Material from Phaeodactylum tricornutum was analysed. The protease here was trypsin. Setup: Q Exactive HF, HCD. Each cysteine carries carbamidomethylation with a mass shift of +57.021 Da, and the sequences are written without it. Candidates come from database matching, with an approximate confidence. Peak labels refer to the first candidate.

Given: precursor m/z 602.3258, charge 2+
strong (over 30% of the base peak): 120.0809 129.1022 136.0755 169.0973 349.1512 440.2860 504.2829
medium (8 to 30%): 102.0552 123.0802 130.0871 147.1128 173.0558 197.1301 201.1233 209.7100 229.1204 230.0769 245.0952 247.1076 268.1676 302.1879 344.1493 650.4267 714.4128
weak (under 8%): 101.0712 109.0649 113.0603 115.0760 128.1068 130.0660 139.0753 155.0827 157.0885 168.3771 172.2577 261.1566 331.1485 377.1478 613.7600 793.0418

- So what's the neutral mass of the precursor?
  1202.637 Da; that is (m/z − 1.00728) times 2.

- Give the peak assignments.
  147.1128 is y1 +K | 504.2829 is y4 +PM[Oxidation]I | 714.4128 is y6 +PL | 173.0558 is b2 +N[Deamidated]G | 230.0769 is b3 +G | 377.1478 is b4 +F | 129.1022 is y1-H2O | 130.0871 is y1-NH3 | 440.2860 is y4-CH4SO | 650.4267 is y6-CH4SO | 349.1512 is a4 | 120.0809 is imm. F

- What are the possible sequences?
  N[Deamidated]GGFIPLPM[Oxidation]IK
Conf.: confident
Next best: n/a

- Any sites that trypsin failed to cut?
  None present.